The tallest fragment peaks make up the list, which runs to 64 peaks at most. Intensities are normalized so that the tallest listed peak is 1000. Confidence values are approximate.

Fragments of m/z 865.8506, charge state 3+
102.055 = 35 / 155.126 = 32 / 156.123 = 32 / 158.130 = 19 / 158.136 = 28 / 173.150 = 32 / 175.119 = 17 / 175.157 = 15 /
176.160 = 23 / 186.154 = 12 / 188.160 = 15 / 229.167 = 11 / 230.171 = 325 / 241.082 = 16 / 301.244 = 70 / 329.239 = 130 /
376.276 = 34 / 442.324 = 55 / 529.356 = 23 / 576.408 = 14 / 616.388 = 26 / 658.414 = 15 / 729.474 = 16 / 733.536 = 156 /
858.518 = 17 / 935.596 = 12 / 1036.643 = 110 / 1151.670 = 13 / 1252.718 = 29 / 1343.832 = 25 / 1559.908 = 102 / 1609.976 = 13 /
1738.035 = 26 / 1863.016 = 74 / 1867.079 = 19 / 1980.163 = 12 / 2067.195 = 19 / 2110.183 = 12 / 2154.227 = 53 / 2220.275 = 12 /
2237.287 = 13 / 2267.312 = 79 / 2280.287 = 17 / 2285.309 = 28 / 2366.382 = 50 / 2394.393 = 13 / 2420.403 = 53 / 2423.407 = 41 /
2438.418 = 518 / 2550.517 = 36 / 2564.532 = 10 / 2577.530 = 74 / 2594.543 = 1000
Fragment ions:
- 102.055: Imm-E
- 230.171: whole tag
- 301.244: a1+
- 329.239: b1+
- 376.276: y1+
- 442.324: b2+
- 529.356: b3+
- 616.388: b4+
- 729.474: b5+
- 733.536: y2+
- 858.518: b6+
- 935.596: y4+
- 1036.643: y5+
- 1151.670: y6+
- 1252.718: y7+
- 1343.832: b8+
- 1559.908: b10+
- 1609.976: y8+
- 1738.035: y9+
- 1863.016: b13+
- 1867.079: y10+
- 1980.163: y11+
- 2067.195: y12+
- 2154.227: y13+
- 2220.275: b14+
- 2267.312: y14+
Sequence: (+229.16)-VISSIEQK(+229.16)TDTSDK(+229.16)K(+229.16)
Probability: 0.99
Modifications: a TMT 6/10/11-plex tag on the N-terminus, a TMT 6/10/11-plex tag on K8, a TMT 6/10/11-plex tag on K14 and a TMT 6/10/11-plex tag on K15
Chemical formula: C102[13C]16H203N23[15N]4O36
Share of listed intensity explained: 41%
Backbone bonds with an ion: 13 of 14
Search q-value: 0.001
Source protein: 14-3-3 protein theta (YWHAQ, P27348)
Protein positions: 61-75
Species: Homo sapiens
Observed mass: 2594.530 Da

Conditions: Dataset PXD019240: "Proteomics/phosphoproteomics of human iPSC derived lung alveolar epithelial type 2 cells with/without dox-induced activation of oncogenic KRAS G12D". The sample material stems from Homo sapiens. Conditions of this sample: strain: iPSC line with NKX2-1 GFP and SFTPC tdTomato reporters; material: iPSC-derived alveolar epithelial type 2 cells; genotype: doxycycline-inducible KRAS G12D in AAVS1; extract: whole proteome; tmt mix: doxycycline vs vehicle. Proteolysis was carried out with trypsin. These spectra were measured on Q Exactive HF-X. Where isotope peaks gave a fragment's charge, it was converted to its singly charged m/z.